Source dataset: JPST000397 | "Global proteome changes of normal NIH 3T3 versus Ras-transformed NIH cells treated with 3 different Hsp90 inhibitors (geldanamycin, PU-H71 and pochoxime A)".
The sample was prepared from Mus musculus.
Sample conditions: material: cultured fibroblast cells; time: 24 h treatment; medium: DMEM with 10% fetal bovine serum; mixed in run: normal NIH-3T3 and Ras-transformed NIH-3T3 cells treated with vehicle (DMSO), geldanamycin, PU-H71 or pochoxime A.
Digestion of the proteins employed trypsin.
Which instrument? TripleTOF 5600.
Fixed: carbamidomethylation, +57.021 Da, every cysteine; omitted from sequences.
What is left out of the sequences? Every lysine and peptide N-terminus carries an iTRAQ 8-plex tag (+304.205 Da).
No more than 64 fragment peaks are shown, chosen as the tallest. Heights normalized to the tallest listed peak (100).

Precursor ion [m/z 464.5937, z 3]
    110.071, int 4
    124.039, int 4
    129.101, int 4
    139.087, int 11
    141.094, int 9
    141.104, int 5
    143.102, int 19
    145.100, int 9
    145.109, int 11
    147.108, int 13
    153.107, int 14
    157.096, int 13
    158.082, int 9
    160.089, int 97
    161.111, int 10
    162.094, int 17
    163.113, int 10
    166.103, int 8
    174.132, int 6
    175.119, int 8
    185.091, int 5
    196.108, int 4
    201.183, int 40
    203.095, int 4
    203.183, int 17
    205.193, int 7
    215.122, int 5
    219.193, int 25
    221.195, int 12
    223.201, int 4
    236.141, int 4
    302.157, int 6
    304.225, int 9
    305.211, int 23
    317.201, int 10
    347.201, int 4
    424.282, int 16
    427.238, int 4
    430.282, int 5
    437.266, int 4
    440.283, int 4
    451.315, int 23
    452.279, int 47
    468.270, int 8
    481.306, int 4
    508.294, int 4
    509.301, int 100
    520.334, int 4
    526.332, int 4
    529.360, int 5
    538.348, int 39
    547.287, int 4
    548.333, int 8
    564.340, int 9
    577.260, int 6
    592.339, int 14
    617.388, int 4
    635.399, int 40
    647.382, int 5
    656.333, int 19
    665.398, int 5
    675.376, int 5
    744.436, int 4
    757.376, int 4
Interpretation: FGM(ox)TPSK, 0.99
Modified residues: oxidation on M3 | Molecular formula: C48[13C]14H102N14[15N]2O17S | Calculated mass: 1390.7740 Da | Precursor mass error: -10.6 ppm | Share of listed intensity explained: 39% | Source protein: Transitional endoplasmic reticulum ATPase (Vcp, Q01853) | Location: 506-512 | Species: Mus musculus | Precursor neutral mass: 1390.759 Da
Identified fragments: 509.301: b2 | 452.279: b1 | 635.399: y3 | 538.348: y2 | 305.211: whole tag | 451.315: y1 | 656.333: b3 | 424.282: a1 | 592.339: b3-CH4SO | 520.334: y2-H2O | 481.306: a2 | 617.388: y3-H2O | 757.376: b4